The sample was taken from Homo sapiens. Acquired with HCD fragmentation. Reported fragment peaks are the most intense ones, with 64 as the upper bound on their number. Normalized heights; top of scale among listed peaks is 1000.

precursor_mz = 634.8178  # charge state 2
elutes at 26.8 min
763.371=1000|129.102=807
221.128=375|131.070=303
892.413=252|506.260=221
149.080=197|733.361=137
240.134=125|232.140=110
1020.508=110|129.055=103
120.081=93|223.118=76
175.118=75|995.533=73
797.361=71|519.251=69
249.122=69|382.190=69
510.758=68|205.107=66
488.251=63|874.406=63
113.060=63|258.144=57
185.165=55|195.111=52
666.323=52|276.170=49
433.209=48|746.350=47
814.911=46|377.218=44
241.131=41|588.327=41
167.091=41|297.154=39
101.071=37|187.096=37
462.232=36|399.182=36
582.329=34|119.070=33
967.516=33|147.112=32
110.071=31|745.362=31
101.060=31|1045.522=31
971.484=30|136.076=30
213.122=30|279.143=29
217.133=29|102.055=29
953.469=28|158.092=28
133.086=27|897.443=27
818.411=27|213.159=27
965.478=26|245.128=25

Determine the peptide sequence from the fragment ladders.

Precursor neutral mass is 1267.621 Da (m/z 634.8178, charge state 2+).

y series, read from the C-terminus, beginning at water plus a proton (19.018):
y1 175.118: +156.100 = R
y2 232.140: +57.022 = G
y4 462.232: +230.092 = perhaps E + T, or M + V (order unknown)
y5 519.251: +57.019 = G
y6 666.323: +147.072 = F
y7 763.371: +97.048 = P
y8 892.413: +129.042 = E
y9 1020.508: +128.095 = K
Whole peptide (MH+) minus the last y ion: 248.12 = perhaps F + T (order unknown)

b ladder, starting at 1.007 for a proton, read from the N-terminus:
b2 249.122: +248.115 = perhaps F + T (order unknown)
b3 377.218: +128.096 = K
b4 506.260: +129.042 = E

Partial sequence: <gap 248.115>KEPFG<gap 230.092>GR.

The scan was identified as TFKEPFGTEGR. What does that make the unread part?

The gap of 248.115 is TF, calculated 248.116.
The gap of 230.092 is TE, calculated 230.090.
Peptide mass: 1267.620 Da (calculated).

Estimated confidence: very high, 99%
Peak annotations: 175.118 y1 +R, 232.140 y2 +G, 462.232 y4 +TE, 519.251 y5 +G, 666.323 y6 +F, 763.371 y7 +P, 382.190 y7²⁺, 892.413 y8 +E, 1020.508 y9 +K, 510.758 y9²⁺, 249.122 b2 +TF, 377.218 b3 +K, 506.260 b4 +E, 158.092 y1-NH3, 745.362 y7-H2O, 746.350 y7-NH3, 874.406 y8-H2O, 488.251 b4-H2O, 221.128 a2, 217.133 internal PF-CO, 240.134 internal KE-H2O, 245.128 internal PF, 258.144 internal KE, 276.170 internal FK, 102.055 Imm-E, 120.081 Imm-F